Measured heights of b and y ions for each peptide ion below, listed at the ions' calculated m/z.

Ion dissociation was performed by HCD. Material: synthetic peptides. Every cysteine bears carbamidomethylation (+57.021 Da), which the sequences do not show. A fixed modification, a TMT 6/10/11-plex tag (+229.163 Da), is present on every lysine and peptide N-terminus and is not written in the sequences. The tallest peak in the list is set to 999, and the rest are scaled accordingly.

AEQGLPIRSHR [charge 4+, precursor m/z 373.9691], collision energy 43
175.119 999 y1
255.821 40 y6³⁺
278.159 50 y4²⁺
301.207 839 b1
312.178 90 y2
334.701 190 y5²⁺
383.228 839 y6²⁺
399.210 240 y3
430.250 879 b2
439.770 30 y7²⁺
468.280 110 y8²⁺
558.308 320 b3
591.346 170 b9²⁺
615.330 390 b4

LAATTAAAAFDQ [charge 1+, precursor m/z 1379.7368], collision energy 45
147.076 40 y1
262.103 20 y2
343.254 999 b1
414.291 949 b2
485.328 559 b3
586.376 300 b4
687.424 190 b5
758.461 100 b6
829.498 40 b7

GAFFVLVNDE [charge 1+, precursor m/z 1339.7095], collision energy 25
287.192 30 b1
358.229 90 b2
377.130 20 y3
505.297 200 b3
589.283 20 y5
652.366 410 b4
751.434 929 b5
864.518 989 b6
963.586 999 b7
1077.629 230 b8
1192.656 380 b9